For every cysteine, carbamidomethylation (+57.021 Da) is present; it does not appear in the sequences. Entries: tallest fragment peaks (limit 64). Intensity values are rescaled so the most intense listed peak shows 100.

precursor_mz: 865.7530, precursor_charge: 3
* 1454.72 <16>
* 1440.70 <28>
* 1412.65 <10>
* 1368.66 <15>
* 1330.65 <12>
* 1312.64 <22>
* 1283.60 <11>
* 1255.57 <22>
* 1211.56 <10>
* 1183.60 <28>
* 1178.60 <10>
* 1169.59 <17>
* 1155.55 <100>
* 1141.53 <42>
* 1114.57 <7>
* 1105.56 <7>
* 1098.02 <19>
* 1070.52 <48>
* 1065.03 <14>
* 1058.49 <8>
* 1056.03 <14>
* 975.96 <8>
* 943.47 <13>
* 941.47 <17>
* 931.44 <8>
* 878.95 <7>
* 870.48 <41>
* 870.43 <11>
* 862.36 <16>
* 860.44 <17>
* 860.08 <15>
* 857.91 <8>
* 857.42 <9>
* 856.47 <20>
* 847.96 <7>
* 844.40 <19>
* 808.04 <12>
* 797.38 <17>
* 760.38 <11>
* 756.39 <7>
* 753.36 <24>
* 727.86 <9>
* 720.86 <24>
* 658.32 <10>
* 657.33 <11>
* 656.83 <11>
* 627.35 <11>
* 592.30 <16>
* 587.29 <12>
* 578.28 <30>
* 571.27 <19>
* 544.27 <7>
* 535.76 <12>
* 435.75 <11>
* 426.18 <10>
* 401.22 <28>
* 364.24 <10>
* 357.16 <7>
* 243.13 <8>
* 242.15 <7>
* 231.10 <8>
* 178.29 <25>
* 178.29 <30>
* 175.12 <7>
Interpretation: ERLEEVNAELEQPDVWNE[+14.0157]PER, probable
Elemental formula: C111H171N31O41 | Theoretical neutral mass: 2594.2249 Da | Precursor mass error: +4.7 ppm | Bonds covered: 15 of 20 | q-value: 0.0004 | Source protein: Peptide chain release factor 2 (prfB, P66024) | Protein positions: 32-52 | Protein's organism: Escherichia coli | Observed mass: 2594.237 Da | Order taken from the database: E1-E5, P19-E20
Peak labels: 175.12 y1 +R | 401.22 y3 +PE | 544.27 y4 +E[+14.0157] | 658.32 y5 +N | 844.40 y6 +W | 943.47 y7 +V | 1058.49 y8 +D | 1155.55 y9 +P | 578.28 y9²⁺ | 1283.60 y10 +Q | 1412.65 y11 +E | 657.33 b5 | 756.39 b6 +V | 870.43 b7 +N | 941.47 b8 +A | 1070.52 b9 +E | 535.76 b9²⁺ | 1183.60 b10 +L | 592.30 b10²⁺ | 1312.64 b11 +E | 656.83 b11²⁺ | 1440.70 b12 +Q | 720.86 b12²⁺ | 1098.02 b18²⁺ | 760.38 b13-H2O²⁺ | 860.08 precursor-NH3³⁺ | 243.13 internal LE

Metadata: Organism: Escherichia coli. The study examines how the 30S ribosomal subunit is recruited to mRNAs by ribosomal protein bS1 and RNA polymerase, combining cryo-EM, single-molecule fluorescence and whole-cell cross-linking mass spectrometry. These runs are peptide size-exclusion fractions of one cross-linked E. coli sample enriched by RNA polymerase (RpoB) pull-down, each injected once or twice. Sample conditions: fraction: peptide SEC fraction 8. The protease used was trypsin. Mass spectrometer Orbitrap Fusion Lumos, fragmentation HCD.